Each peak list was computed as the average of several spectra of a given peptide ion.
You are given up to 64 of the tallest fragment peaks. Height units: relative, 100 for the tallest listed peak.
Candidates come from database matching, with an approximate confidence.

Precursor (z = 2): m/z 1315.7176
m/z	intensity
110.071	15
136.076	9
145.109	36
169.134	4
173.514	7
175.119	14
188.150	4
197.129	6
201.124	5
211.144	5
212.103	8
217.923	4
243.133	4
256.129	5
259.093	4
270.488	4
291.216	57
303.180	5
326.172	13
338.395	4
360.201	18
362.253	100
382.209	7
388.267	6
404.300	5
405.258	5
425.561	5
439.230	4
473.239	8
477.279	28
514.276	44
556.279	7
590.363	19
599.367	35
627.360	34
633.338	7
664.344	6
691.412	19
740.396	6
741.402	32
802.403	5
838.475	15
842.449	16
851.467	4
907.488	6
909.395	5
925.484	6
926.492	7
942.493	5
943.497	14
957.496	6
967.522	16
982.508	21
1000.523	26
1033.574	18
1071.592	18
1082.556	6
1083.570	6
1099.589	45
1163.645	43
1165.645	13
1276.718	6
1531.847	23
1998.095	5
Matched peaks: y1 291.216, y2 362.253, y3 477.279, y4 590.363, y5 691.412, y6 838.475, y7 967.522, y9 1163.645, y10 1276.718, y13 1531.847, b2 303.180, b3 360.201, b5 514.276, b6 627.360, b7 741.402, b8 842.449, b9 943.497, b10 1000.523, b11 1099.589, b9-18 925.484, b10-18 982.508, b11-17 1082.556, a1 188.150, a6 599.367, a11 1071.592, internal VP-28 169.134, internal VP 197.129, internal SL 201.124, internal LP 211.144, internal GPG 212.103, internal PAS 256.129, internal PVE 326.172, internal PGLN 382.209, internal PVEF 473.239, tag ion 145.109, b9-18 13C 926.492, b11-17 13C 1083.570
Top hit: [+144.1021]-ASGPGLNTTGVPASLPVEFTIDAK[+144.1021]
Est. probability: 99%
Modified residues: an iTRAQ 4-plex tag on the N-terminus and an iTRAQ 4-plex tag on K24
Formula: C112[13C]6H192N28[15N]2O37
Calculated monoisotopic mass: 2629.4207 Da
Explained intensity: 81%
Backbone bonds with an ion: 18 of 23
Order not shown by the fragments: A1-S2, P4-G5, P12-S14, P16-V17

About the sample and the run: Material from Plasmodium falciparum was analysed. Fragmentation was done with HCD.